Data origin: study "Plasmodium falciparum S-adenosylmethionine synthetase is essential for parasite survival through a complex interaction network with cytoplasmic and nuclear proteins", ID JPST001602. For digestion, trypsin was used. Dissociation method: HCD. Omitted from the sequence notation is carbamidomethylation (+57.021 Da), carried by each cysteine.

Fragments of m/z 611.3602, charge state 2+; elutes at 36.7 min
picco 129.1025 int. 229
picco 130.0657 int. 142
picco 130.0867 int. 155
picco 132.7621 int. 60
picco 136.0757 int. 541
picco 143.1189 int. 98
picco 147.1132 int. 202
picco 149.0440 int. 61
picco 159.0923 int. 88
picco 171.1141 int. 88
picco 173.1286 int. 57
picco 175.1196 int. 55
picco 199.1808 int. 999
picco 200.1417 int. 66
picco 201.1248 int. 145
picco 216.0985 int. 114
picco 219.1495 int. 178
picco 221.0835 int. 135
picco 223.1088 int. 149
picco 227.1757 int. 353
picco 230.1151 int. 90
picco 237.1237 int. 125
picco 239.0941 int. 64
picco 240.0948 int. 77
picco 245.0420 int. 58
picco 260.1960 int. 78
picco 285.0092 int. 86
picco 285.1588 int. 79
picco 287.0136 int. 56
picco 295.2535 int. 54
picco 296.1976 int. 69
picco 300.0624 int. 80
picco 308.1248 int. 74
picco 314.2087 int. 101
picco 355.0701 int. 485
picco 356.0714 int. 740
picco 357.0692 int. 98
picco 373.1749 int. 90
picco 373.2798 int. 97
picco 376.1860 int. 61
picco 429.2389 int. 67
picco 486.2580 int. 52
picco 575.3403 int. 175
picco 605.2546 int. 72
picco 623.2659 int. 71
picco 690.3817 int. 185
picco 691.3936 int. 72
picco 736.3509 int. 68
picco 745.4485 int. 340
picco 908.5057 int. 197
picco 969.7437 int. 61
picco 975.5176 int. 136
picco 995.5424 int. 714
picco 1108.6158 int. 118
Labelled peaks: 199.1808 (a2), 995.5424 (y9), 136.0757 (imm(Y)), 227.1757 (b2), 745.4485 (y7), 129.1025 (y1-H2O), 147.1132 (y1), 908.5057 (y8), 575.3403 (y5), 130.0867 (y1-NH3), 201.1248 (int. LS), 1108.6158 (y10), 314.2087 (b3), 143.1189 (int. GI-CO), 373.2798 (y3), 373.1749 (int. GISD), 171.1141 (int. GI), 260.1960 (y2), 308.1248 (int. SYG), 296.1976 (b3-H2O), 173.1286 (int. LS-CO)
Interpretation: LLSYGISDILK
Match confidence: 99%
Monoisotopic mass: 1220.7016 Da | Mass error: +3.4 ppm | Explained intensity: 55% | Order taken from the database: G5-I6, S7-D8